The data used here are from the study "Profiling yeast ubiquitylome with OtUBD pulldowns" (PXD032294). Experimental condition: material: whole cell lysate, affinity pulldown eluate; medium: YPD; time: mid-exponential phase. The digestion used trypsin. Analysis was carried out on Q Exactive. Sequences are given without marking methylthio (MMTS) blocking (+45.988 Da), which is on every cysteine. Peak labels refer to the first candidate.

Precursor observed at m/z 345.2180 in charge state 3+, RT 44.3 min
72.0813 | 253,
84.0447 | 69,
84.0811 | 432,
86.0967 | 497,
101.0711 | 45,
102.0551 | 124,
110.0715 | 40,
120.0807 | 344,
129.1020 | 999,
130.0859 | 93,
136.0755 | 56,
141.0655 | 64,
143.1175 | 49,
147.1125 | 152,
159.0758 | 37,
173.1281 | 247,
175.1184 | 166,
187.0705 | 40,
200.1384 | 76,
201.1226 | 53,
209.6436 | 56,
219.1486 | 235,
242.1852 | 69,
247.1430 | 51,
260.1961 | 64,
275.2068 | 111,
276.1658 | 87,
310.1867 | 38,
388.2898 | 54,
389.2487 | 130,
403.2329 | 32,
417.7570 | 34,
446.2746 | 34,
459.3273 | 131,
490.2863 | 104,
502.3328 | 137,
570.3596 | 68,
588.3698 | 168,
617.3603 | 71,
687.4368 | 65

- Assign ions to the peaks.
  147.1125 (y1), 275.2068 (y2), 388.2898 (y3), 459.3273 (y4), 588.3698 (y5), 687.4368 (y6), 417.7570 (y7(2+)), 200.1384 (b2), 446.2746 (b4), 129.1020 (y1-H2O), 130.0859 (y1-NH3), 570.3596 (y5-H2O), 72.0813 (immonium V), 84.0447 (immonium E-H2O), 84.0811 (immonium K-NH3), 86.0967 (immonium L/I), 102.0551 (immonium E), 120.0807 (immonium F)

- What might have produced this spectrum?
  AKFVEALKK, 99%

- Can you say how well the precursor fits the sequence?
  The m/z calculates to 345.2183, so the error is -1.0 ppm.

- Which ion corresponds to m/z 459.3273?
  Ion y4 is the peak at m/z 459.3273: the last 4 residues (ALKK), charge 1+.

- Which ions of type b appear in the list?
  b2 and b4.